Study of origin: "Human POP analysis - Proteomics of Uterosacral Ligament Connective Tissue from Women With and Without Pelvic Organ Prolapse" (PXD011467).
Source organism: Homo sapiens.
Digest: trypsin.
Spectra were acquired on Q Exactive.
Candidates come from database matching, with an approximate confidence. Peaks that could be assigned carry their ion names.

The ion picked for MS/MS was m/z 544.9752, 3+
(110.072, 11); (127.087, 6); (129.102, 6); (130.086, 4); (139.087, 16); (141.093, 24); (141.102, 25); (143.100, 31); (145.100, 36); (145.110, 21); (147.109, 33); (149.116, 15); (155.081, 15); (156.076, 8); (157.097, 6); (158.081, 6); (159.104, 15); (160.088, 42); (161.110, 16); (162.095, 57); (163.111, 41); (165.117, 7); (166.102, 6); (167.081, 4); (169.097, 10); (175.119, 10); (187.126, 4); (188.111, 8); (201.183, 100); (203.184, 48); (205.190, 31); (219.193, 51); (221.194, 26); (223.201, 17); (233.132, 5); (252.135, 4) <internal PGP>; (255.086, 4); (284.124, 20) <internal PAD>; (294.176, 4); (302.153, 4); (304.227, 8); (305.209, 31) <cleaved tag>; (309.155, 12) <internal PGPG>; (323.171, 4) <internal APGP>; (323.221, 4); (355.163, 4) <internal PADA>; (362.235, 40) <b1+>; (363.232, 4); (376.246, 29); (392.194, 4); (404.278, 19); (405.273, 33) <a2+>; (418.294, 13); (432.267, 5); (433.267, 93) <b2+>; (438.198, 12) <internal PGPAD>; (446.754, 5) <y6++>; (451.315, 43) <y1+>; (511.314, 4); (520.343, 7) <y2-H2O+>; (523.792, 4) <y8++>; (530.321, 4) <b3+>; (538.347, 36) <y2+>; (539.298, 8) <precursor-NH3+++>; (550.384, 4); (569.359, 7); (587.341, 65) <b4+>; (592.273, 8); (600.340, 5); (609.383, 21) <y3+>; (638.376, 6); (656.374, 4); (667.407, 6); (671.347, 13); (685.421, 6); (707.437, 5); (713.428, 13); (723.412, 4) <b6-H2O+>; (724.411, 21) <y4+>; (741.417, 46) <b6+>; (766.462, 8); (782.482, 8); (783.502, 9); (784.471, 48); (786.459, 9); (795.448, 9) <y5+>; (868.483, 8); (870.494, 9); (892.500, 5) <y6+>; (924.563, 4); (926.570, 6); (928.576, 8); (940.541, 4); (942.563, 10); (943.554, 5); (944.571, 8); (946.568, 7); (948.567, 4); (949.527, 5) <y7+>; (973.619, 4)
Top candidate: (itraq8)-GAPGPGPADASK(itraq8)
Probability correct: 0.99
Mass error: -3.3 ppm
Intensity explained: 33%
Source protein: Filamin-A (FLNA, P21333)
Precursor neutral mass: 1631.904 Da
Peptide ends: one end was not made by the enzyme